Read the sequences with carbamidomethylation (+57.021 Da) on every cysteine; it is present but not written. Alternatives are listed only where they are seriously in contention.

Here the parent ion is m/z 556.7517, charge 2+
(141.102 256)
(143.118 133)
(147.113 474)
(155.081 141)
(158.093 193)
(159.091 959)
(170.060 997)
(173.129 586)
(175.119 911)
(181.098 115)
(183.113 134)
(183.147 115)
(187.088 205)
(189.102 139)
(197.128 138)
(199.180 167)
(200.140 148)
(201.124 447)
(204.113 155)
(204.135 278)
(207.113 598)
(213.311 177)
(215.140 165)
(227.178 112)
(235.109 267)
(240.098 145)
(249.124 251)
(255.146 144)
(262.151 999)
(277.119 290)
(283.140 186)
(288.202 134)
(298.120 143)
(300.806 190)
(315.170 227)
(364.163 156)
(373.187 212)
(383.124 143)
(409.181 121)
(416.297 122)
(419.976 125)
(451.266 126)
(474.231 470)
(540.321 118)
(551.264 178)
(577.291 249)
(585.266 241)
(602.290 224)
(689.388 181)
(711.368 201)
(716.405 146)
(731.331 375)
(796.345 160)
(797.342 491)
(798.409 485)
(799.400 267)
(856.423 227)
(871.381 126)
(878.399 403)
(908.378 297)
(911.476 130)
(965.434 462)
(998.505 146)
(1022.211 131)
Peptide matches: {"FSFEQPDSR": "99%"}
Modifications: none | Formula: C49H69N13O17 | Precursor error: -4.1 ppm | Intensity explained: 30% | Cleavages seen: 7 of 8 | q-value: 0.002 | Protein match: Caspase-1 (Casp1, P43527) | Residues the ladder does not order: P6-D7
Assignments: 175.12 is y1+ | 262.15 is y2+ | 474.23 is y4+ | 602.29 is y5+ | 731.33 is y6+ | 878.40 is y7+ | 965.43 is y8+ | 235.11 is b2+ | 158.09 is y1-NH3+ | 585.27 is y5-NH3+ | 364.16 is b3-H2O+ | 207.11 is a2+

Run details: The analysed material came from Rattus norvegicus. Recorded for this sample: strain: Sprague-Dawley; material: liver; treatment: none (standard diet alone); dose: 0 mg/kg body weight; medium: standard diet; time: 12 weeks. For digestion, trypsin was used. Tandem mass spectra were obtained on Q Exactive by means of HCD fragmentation.